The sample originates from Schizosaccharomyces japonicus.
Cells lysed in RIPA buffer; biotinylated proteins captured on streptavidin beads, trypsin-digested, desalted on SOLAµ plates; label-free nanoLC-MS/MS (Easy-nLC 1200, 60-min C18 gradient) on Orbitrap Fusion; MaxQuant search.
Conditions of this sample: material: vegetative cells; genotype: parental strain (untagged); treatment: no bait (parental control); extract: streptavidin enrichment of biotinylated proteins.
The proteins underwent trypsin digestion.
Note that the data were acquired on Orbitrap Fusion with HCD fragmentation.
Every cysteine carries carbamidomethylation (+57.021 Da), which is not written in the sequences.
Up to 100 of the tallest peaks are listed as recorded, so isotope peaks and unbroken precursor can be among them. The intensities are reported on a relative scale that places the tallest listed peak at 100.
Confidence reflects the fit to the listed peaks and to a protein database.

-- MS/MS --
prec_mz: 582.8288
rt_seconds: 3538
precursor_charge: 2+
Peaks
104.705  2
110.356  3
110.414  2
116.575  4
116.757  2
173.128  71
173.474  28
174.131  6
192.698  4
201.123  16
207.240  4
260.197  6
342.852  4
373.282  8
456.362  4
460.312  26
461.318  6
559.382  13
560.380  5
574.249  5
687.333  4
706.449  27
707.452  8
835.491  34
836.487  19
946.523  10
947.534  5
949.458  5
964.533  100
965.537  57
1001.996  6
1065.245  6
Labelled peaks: y2 at 260.20, y3 at 373.28, y4 at 460.31, y5 at 559.38, y6 at 706.45, y7 at 835.49, y8 at 964.53, b2 at 201.12, y8-H2O at 946.52, b6-H2O at 687.33, a2 at 173.13, a2 M+1 at 174.13, y4 M+1 at 461.32, y5 M+1 at 560.38, y6 M+1 at 707.45, y7 M+1 at 836.49, y8-H2O M+1 at 947.53, y8 M+1 at 965.54
Proposed peptides:
* SIEEFVSLLK	almost certain, 99%
Modified residues: none
Explained intensity: 84%
Specificity: one end was not made by the enzyme